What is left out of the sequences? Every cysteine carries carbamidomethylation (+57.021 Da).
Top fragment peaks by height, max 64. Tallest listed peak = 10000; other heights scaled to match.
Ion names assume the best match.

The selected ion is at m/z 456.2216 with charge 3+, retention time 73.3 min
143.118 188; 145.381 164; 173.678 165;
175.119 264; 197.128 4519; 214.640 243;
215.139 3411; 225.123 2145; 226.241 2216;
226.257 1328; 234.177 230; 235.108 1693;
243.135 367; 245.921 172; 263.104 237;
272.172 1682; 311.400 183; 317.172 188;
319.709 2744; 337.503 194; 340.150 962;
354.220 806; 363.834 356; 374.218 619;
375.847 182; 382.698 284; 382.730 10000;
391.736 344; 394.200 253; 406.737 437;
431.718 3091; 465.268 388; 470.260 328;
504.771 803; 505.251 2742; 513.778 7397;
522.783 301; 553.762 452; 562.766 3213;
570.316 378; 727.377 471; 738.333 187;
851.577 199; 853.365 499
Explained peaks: 175.12 = y1 +R, 272.17 = y2 +P, 214.64 = y3++ +R, 319.71 = y5++ +PL, 431.72 = y7++ +GS[+79.9663], 505.25 = y8++ +F, 562.77 = y9++ +D, 243.14 = b2 +EL, 354.22 = y6-H3PO4++, 394.20 = y6-H2O++, 382.73 = y7-H3PO4++, 513.78 = y9-H3PO4++, 553.76 = y9-H2O++, 570.32 = y10-H3PO4++, 225.12 = b2-H2O, 340.15 = b3-H2O, 215.14 = a2, 235.11 = int(DF-CO), 263.10 = int(DF)
Likeliest peptide: ELDFGS[+79.9663]PLRPR (confidence 99%)
Precursor mass error: -0.9 ppm
Explained intensity: 74%
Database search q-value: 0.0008
Neutral mass: 1365.643 Da

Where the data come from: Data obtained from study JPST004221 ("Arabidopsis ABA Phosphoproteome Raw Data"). This sample is of Arabidopsis thaliana origin. Conditions of this sample: strain: Col-0; genotype: wild type; material: root; treatment: abscisic acid (ABA); dose: 50 µM; time: 0 min; extract: phosphopeptide enrichment (HAMMOC). Cleavage enzyme: trypsin. Peptides were fragmented with HCD and the spectra were recorded on Q Exactive.